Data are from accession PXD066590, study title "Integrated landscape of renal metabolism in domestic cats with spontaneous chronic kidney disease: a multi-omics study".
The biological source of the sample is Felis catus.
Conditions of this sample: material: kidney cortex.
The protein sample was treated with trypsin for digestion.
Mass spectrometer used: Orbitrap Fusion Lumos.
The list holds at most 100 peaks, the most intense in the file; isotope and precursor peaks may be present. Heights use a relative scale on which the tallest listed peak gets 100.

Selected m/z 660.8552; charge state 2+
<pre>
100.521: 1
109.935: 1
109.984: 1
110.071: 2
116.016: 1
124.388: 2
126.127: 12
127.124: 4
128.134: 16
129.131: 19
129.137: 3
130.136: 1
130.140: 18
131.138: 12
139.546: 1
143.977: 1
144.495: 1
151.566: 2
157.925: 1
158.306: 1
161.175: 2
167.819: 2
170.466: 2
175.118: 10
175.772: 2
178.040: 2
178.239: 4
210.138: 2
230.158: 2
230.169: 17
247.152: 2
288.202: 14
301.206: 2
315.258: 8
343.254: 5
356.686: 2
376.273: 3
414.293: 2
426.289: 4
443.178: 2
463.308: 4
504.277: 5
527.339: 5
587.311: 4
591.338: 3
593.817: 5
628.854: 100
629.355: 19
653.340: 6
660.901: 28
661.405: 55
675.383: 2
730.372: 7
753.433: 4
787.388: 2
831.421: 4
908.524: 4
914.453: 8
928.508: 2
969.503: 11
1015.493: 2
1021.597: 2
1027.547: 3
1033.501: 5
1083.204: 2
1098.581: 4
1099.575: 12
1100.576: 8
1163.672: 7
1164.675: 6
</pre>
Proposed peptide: (+229.16)-LM(+15.99)TPESEIR
Confidence: 99%
Close rivals: nothing close
Formula: C53[13C]4H98N13[15N]O19S | Monoisotopic mass: 1319.6958 Da | Protein's organism: Felis catus | Precursor neutral mass: 1319.696 Da
Fragment matches:
reporter	126.127
reporter	127.124
reporter	128.134
reporter	129.131
reporter	129.137
reporter	130.136
reporter	130.140
reporter	131.138
y1	175.118
tag ion	230.169
y2	288.202
a1	315.258
b1	343.254
y6-H2O++	356.686
b2-CH4SO	426.289
internal PESE	443.178
y4	504.277
b3-CH4SO	527.339
b3	591.338
parent-CH4SO++	628.854
parent-CH4SO++ iso1	629.355
y6	730.372
b5-CH4SO	753.433
y7	831.421
y8-CH4SO	914.453
b7-CH4SO	969.503
b7-H2O	1015.493
b7	1033.501